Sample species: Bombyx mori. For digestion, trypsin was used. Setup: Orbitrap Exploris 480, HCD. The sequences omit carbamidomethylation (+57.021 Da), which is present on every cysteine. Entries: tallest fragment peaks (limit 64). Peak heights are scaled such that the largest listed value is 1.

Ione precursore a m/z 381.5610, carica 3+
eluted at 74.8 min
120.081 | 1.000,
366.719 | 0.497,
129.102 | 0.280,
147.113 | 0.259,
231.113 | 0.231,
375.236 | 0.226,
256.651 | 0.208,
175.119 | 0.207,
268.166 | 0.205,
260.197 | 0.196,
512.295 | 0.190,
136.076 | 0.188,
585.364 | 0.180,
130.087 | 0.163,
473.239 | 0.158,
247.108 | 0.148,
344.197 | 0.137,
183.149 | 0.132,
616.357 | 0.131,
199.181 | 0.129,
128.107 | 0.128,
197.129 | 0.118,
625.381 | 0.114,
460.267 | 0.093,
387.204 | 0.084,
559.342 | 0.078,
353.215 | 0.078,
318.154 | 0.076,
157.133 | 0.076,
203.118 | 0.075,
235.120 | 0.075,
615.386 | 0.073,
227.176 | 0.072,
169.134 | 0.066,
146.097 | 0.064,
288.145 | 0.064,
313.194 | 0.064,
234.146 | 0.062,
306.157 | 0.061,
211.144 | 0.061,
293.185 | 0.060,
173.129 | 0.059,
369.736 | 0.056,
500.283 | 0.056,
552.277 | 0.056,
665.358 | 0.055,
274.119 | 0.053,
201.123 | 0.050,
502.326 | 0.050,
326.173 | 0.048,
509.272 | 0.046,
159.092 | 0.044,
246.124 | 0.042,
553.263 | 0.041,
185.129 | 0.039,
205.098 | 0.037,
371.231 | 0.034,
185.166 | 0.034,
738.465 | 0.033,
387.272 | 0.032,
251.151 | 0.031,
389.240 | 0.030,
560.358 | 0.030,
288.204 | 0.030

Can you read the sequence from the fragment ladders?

Precursor m/z = 381.5610, charge = 3+, neutral mass = 1141.661 Da.

The y series is read from the C-terminus and starts from water plus a proton (19.018):
y1 175.119: +156.101 = R
y2 288.204: +113.085 = L/I
y3 375.236: +87.032 = S
y4 512.295: +137.059 = H
y5 625.381: +113.086 = L/I
y6 738.465: +113.084 = L/I
Spacing between the final y ion and MH+: 404.20 = unidentified residues

From these steps alone: <gap 404.20>LLHSLR. L is written for L/I.

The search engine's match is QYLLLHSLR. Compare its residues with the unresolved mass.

The gap of 404.20 is QYL, calculated 404.206.
Calculated mass 1141.661 Da; observed 1141.661 Da.

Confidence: 99%
Labelled peaks: Imm-Y (136.076) | y1 (175.119) | y4++ (256.651) | b2-H2O (274.119) | y2 (288.204) | y5++ (313.194) | y6++ (369.736) | y3 (375.236) | b3-H2O (387.204) | b4-H2O (500.283) | y4 (512.295) | y5 (625.381) | y6 (738.465)